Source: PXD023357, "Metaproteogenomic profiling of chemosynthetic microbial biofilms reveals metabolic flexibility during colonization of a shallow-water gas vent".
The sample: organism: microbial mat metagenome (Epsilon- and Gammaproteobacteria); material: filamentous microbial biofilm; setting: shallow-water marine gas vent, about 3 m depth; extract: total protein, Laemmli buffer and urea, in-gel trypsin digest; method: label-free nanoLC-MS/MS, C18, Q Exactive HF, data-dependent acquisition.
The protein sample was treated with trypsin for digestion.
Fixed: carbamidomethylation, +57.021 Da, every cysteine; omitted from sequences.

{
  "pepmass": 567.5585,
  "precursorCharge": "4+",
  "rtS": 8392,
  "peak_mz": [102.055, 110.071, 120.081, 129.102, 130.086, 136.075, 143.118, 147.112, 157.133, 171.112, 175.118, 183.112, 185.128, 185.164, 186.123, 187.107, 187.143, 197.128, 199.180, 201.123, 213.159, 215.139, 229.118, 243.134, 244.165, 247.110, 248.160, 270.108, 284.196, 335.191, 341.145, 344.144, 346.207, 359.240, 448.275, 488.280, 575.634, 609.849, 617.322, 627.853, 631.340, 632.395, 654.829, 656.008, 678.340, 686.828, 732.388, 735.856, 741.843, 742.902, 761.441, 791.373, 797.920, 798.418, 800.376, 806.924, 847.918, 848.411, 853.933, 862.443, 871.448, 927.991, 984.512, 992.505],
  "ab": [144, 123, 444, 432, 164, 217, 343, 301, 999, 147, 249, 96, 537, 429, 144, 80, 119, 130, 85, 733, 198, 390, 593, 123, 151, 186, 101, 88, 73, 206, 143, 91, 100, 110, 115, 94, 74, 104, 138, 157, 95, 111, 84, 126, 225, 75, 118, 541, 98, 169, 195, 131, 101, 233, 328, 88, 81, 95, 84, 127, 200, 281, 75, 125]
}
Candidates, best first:
#1 ALVELENTEHELKEALLSTK | 0.99
Molecular formula: C99H167N25O35; Calculated mass: 2266.2056 Da; Matched intensity: 37%; Bonds covered: 12 of 19; Observed mass: 2266.205 Da
Assignments:
147.112 → y1
248.160 → y2
335.191 → y3
448.275 → y4
632.395 → y6
761.441 → y7
806.924 → y14²⁺
871.448 → y15²⁺
927.991 → y16²⁺
992.505 → y17²⁺
185.128 → b2
284.196 → b3
853.933 → b15²⁺
129.102 → y1-H2O
130.086 → y1-NH3
797.920 → y14-H2O²⁺
798.418 → y14-NH3²⁺
862.443 → y15-H2O²⁺
157.133 → a2
102.055 → imm E
110.071 → imm H